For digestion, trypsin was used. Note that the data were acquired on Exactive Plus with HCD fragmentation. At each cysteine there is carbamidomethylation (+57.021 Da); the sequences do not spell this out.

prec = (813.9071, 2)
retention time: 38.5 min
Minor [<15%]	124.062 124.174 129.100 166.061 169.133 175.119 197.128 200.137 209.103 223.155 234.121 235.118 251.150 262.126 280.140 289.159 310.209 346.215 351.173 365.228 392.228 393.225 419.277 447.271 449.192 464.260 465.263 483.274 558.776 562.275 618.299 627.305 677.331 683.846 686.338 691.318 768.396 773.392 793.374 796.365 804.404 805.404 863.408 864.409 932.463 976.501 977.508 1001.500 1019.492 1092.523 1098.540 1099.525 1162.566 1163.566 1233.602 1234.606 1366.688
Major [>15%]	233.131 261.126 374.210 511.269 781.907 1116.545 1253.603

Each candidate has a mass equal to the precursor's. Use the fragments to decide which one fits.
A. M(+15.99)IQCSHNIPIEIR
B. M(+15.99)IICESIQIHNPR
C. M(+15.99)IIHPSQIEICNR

C (M(+15.99)IIHPSQIEICNR).

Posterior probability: 0.99
Assignments: 1116.545 -> y9, 781.907 -> p-CH4SO++, 374.210 -> b3, 511.269 -> b4, 1253.603 -> y10, 233.131 -> a2, 261.126 -> b2, 618.299 -> y10-H2O++, 627.305 -> y10++, 447.271 -> b4-CH4SO, 175.119 -> y1, 1019.492 -> y8, 483.274 -> a4, 251.150 -> internal IH, 223.155 -> internal IH-CO, 562.275 -> y4, 235.118 -> internal HP, 1099.525 -> y9-NH3, 558.776 -> y9++, 691.318 -> y5, 1366.688 -> y11, 683.846 -> y11++, 804.404 -> y6, 449.192 -> y3, 197.128 -> b2-CH4SO, 346.215 -> a3, 932.463 -> y7, 1098.540 -> y9-H2O, 289.159 -> y2